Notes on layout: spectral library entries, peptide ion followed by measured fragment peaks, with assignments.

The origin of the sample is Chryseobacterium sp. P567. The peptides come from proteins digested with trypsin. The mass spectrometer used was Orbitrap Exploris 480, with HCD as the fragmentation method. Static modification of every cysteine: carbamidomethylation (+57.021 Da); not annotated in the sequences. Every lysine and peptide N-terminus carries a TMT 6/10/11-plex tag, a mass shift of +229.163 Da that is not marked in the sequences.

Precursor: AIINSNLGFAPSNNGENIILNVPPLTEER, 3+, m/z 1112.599
110.071 / 40
120.081 / 23 Imm-F
133.061 / 14
169.097 / 7
175.119 / 8 y1
187.144 / 11
200.139 / 6
202.077 / 38
212.103 / 10
215.139 / 7
228.134 / 9
229.118 / 6
230.077 / 11
230.170 / 30 tag ion
252.110 / 9
252.134 / 6
301.114 / 8 NGE internal
304.160 / 7 y2
333.692 / 6
343.161 / 9
345.104 / 11
376.275 / 6
390.714 / 19
409.219 / 10
414.292 / 13 b2
437.214 / 14
484.205 / 7
504.769 / 41
515.284 / 6
527.375 / 12 b3
529.318 / 9
534.246 / 6 y4
540.307 / 6
551.257 / 23
554.304 / 13
641.416 / 9 b4
664.341 / 15
711.339 / 6
713.282 / 9
728.451 / 8 b5
744.386 / 7 y6
775.419 / 7
779.366 / 24
780.359 / 11
824.414 / 9 y7-NH3
826.364 / 9
841.440 / 100 y7
842.429 / 30
874.480 / 12
878.435 / 31
940.511 / 10 y8
955.578 / 19 b7
991.523 / 13
1008.533 / 10
1012.601 / 20 b8
1054.551 / 19 y9
1107.594 / 6
1120.567 / 10
1131.675 / 9 a9
1159.668 / 31 b9
1167.633 / 19 y10
1197.630 / 6
1230.704 / 51 b10
1280.721 / 19 y11
How sure: 0.99

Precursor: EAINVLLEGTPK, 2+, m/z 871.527
110.071 / 17
120.081 / 19
133.043 / 4
136.076 / 21
159.077 / 6 GT internal
159.092 / 6
173.150 / 5
175.119 / 6
176.160 / 4
201.124 / 5
202.078 / 75
213.088 / 7
226.119 / 5
227.103 / 7
230.170 / 88 tag ion
248.181 / 8
273.213 / 5
301.208 / 9
301.245 / 5
329.240 / 9
331.219 / 10 a1
359.213 / 22 b1
376.276 / 37 y1
378.728 / 5
386.262 / 4
402.256 / 7 a2
430.250 / 37 b2
447.314 / 7
473.329 / 100 y2
515.343 / 6 a3
516.325 / 4
543.334 / 31 b3
546.383 / 6
628.404 / 6
629.408 / 14
631.398 / 31 y4
657.377 / 51 b4
715.380 / 12
728.453 / 10 a5
742.492 / 13
756.445 / 53 b5
760.437 / 23 y5
772.398 / 8
784.547 / 5
849.517 / 10
853.534 / 5
862.520 / 14 parent-H2O++
863.017 / 17 parent-NH3++
869.530 / 40 b6
873.521 / 28 y6
917.554 / 6
925.520 / 5
982.611 / 23 b7
986.608 / 28 y7
1111.656 / 20 b8
1165.008 / 4
1168.688 / 9 b9
1199.726 / 13 y9
1225.724 / 4
1269.729 / 18 b10
1312.804 / 4 y10
1583.910 / 6
1584.927 / 8
1585.925 / 13
How sure: 0.99

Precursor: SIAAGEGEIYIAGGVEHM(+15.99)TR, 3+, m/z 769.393
110.071 / 11 Imm-H
136.075 / 59 Imm-Y
170.045 / 3
175.119 / 5 y1
187.071 / 21 GE internal
202.078 / 11
230.170 / 18 tag ion
249.159 / 13 IY-CO internal
276.166 / 3 y2
277.154 / 7 IY internal
301.243 / 7
317.202 / 4 b1
329.238 / 10
376.275 / 5
379.716 / 8
408.227 / 10
419.712 / 3 y8-CH4SO++
423.201 / 5 y3
430.285 / 7 b2
451.711 / 5 y8++
455.232 / 4 y9-CH4SO++
472.747 / 8
473.328 / 5 a3
487.229 / 7 y9++
492.302 / 6
493.305 / 9
496.262 / 9 y4-CH4SO
501.323 / 14 b3
529.290 / 4
560.260 / 6 y4
572.360 / 20 b4
612.378 / 5
625.304 / 6 y11++
629.382 / 15 b5
639.369 / 3
640.372 / 17
673.440 / 3
689.302 / 5 y5
715.418 / 3
715.920 / 22
730.427 / 3 a6
737.433 / 7
741.419 / 17
758.423 / 28 b6
760.928 / 3
781.394 / 6 y7-CH4SO
815.445 / 22 b7
838.414 / 33 y8-CH4SO
845.390 / 4 y7
862.428 / 3
902.413 / 22 y8
909.452 / 45 y9-CH4SO
916.493 / 10 a8
944.487 / 100 b8
973.450 / 24 y9
1022.536 / 18 y10-CH4SO
1029.576 / 3 a9
1057.571 / 40 b9
1086.535 / 7 y10
1185.599 / 15 y11-CH4SO
1220.635 / 15 b10
1249.597 / 6 y11
1380.750 / 3
1383.742 / 3
How sure: 0.99

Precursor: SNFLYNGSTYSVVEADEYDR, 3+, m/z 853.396
110.071 / 37
120.081 / 18 Imm-F
136.076 / 75 Imm-Y
156.076 / 26
159.091 / 14
175.119 / 28 y1
185.092 / 8
202.078 / 100
211.144 / 7
212.103 / 13
216.098 / 12
230.170 / 71 tag ion
248.180 / 10
278.114 / 7
295.140 / 9
313.151 / 12
359.213 / 10
376.276 / 52
416.234 / 9
444.238 / 7
449.256 / 10
479.756 / 10
513.265 / 12
523.345 / 21
529.321 / 15
578.313 / 31 b3
582.252 / 16 y4
587.320 / 7
588.323 / 7
609.287 / 10
642.404 / 20
686.406 / 11
691.397 / 52 b4
697.279 / 10 y5
725.443 / 7
743.449 / 23
746.351 / 9
752.449 / 12
768.315 / 22 y6
804.431 / 11
844.505 / 18
858.477 / 7
877.392 / 13
897.360 / 21 y7
897.502 / 79
968.505 / 16 b6
972.556 / 14
976.514 / 7
990.477 / 12
996.424 / 37 y8
1025.523 / 10 b7
1060.563 / 10
1089.544 / 11
1095.499 / 9 y9
1100.615 / 18
1112.554 / 12 b8
1182.523 / 21 y10
1187.646 / 21
1191.604 / 8
1372.713 / 10
1548.776 / 12
1549.810 / 11
1550.845 / 10
1551.882 / 14
How sure: 0.90

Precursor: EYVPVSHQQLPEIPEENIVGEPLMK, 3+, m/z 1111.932
110.071 / 37 Imm-H
199.108 / 6 PE-CO internal
202.077 / 9
227.102 / 25 PE internal
230.170 / 16 tag ion
257.124 / 6 QQ internal
266.125 / 5 HQ internal
340.186 / 14 LPE internal
356.145 / 11 PEE internal
359.211 / 9 b1
376.276 / 25 y1
470.188 / 18 PEEN internal
507.316 / 14 y2
512.277 / 11 b7-H2O++
521.282 / 13 b7++
522.276 / 21 b2
529.795 / 27
555.277 / 8
571.314 / 9
583.272 / 16 PEENI internal
585.311 / 59 b8++
593.349 / 7 a3
593.824 / 21
621.344 / 51 b3
635.343 / 17
640.335 / 6 b9-H2O++
640.832 / 9 b9-NH3++
649.340 / 100 b9++
677.337 / 7 PVSHQQ internal
682.339 / 5 PEENIV internal
683.378 / 5
683.879 / 8
691.885 / 13
692.387 / 15
697.374 / 9 b10-NH3++
705.882 / 59 b10++
706.383 / 63 b10++ 13C
717.452 / 94 y4
790.411 / 6
805.435 / 5
810.918 / 5
817.464 / 24 b5
818.929 / 22 b12++
819.429 / 32 b12++ 13C
846.496 / 10 y5
861.975 / 6
875.470 / 7 b13++
875.973 / 12 b13++ 13C
886.488 / 9 b6-H2O
903.516 / 53 y6
904.508 / 51
1002.584 / 32 y7
1013.567 / 5 a7
1041.556 / 15 b7
1115.670 / 6 y8
1169.614 / 9 b8
1229.712 / 6 y9
1230.714 / 7 y9 13C
1297.673 / 11 b9
1410.757 / 13 b10
1411.760 / 15 b10 13C
1584.849 / 23 y12
1585.852 / 31 y12 13C
1925.029 / 9
How sure: 0.99

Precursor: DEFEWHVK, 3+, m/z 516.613
110.071 / 100 Imm-H
120.081 / 12 Imm-F
159.091 / 49 Imm-W
170.092 / 3
172.072 / 3
175.119 / 4
187.086 / 3
187.144 / 3
198.087 / 7
202.077 / 14
209.139 / 9 HV-CO internal
216.097 / 3
222.102 / 4
230.170 / 28 tag ion
234.103 / 3
237.134 / 6 HV internal
248.180 / 2
273.212 / 2
296.150 / 3 WH-CO internal
301.208 / 2
306.705 / 27 y3++
307.119 / 2
313.244 / 2
324.145 / 5 WH internal
345.197 / 7 b1
375.274 / 2
376.275 / 71 y1
391.231 / 7 y4-NH3++
399.744 / 4 y4++
415.251 / 2
429.250 / 2
430.249 / 13
446.244 / 4 a2
473.291 / 2
474.239 / 23 b2
474.338 / 3
475.344 / 86 y2
490.318 / 10
500.739 / 3
514.740 / 3
523.250 / 8
537.247 / 5 b6++
543.333 / 32
560.322 / 3
577.350 / 52
593.312 / 8 a3
612.402 / 26 y3
621.307 / 25 b3
642.402 / 25
690.433 / 5
722.354 / 20 a4
747.343 / 3
748.348 / 4
750.349 / 86 b4
756.444 / 17
767.375 / 3
798.481 / 4 y4
807.371 / 5
813.461 / 3
829.496 / 2
839.481 / 7
857.492 / 6
908.433 / 16 a5
936.427 / 28 b5
How sure: 0.99